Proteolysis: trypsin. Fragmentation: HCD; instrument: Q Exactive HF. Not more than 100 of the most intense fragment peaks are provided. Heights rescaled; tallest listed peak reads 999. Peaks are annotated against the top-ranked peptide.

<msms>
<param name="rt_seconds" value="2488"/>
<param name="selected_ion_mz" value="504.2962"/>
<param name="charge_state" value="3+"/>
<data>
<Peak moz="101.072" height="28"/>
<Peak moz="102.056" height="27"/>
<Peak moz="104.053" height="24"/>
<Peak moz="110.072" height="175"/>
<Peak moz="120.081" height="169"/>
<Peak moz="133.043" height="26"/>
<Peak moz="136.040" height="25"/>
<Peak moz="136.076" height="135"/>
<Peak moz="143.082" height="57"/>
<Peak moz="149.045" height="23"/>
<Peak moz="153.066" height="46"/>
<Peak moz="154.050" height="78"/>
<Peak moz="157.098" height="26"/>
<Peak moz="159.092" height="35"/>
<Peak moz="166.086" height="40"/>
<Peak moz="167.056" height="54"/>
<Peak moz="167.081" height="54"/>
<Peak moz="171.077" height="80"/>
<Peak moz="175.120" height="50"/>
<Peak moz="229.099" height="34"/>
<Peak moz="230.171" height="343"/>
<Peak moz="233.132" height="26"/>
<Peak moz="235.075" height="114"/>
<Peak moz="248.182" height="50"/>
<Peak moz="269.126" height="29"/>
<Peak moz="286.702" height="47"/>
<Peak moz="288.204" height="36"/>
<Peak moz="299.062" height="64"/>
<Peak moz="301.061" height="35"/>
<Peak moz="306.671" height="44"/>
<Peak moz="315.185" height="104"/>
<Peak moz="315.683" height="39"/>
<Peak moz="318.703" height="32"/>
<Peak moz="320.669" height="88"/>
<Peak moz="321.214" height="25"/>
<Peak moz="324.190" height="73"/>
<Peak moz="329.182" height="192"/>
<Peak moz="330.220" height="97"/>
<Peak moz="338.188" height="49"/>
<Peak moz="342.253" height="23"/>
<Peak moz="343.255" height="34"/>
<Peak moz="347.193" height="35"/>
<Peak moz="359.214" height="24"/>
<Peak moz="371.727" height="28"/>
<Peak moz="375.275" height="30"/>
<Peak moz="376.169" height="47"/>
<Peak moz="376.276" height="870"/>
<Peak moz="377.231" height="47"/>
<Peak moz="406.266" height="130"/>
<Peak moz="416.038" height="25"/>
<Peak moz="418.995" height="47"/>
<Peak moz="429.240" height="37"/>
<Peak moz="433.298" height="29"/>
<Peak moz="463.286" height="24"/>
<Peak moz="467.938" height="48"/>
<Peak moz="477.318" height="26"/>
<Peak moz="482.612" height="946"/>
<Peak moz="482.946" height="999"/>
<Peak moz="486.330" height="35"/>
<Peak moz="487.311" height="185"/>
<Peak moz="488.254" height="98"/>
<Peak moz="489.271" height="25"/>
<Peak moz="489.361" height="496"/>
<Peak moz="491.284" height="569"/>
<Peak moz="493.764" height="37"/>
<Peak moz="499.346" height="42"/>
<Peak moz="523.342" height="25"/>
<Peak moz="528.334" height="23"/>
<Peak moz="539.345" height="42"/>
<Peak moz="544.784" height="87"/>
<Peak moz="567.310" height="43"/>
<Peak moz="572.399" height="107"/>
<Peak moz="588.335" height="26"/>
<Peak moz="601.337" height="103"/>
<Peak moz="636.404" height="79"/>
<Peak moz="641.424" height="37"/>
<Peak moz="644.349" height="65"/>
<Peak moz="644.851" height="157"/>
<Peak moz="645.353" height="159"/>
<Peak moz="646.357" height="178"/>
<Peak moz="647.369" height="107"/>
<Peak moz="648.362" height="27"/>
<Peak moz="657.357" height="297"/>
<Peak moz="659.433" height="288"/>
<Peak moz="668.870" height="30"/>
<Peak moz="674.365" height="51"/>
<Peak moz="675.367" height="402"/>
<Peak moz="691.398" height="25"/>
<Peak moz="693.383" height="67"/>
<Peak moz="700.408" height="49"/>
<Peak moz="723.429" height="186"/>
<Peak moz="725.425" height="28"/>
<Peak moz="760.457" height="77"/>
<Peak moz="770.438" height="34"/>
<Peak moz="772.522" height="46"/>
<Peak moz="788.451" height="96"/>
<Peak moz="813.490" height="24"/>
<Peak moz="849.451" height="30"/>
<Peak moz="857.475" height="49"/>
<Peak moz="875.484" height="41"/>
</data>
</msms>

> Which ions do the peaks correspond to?
* 376.276 = y1
* 489.361 = y2
* 318.703 = y3^2
* 723.429 = y4
* 491.284 = b2
* 588.335 = b3
* 675.367 = b4
* 788.451 = b5
* 875.484 = b6
* 572.399 = y3-CH4SO
* 286.702 = y3-CH4SO^2
* 659.433 = y4-CH4SO
* 657.357 = b4-H2O
* 770.438 = b5-H2O
* 857.475 = b6-H2O
* 463.286 = a2
* 647.369 = a4
* 760.457 = a5
* 104.053 = M immonium
* 120.081 = F immonium
* 230.171 = intact tag

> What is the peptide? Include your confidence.
(tmt)-FNPSISM(ox)IK(tmt)
Confidence in the match: 99%
Competing matches: none in contention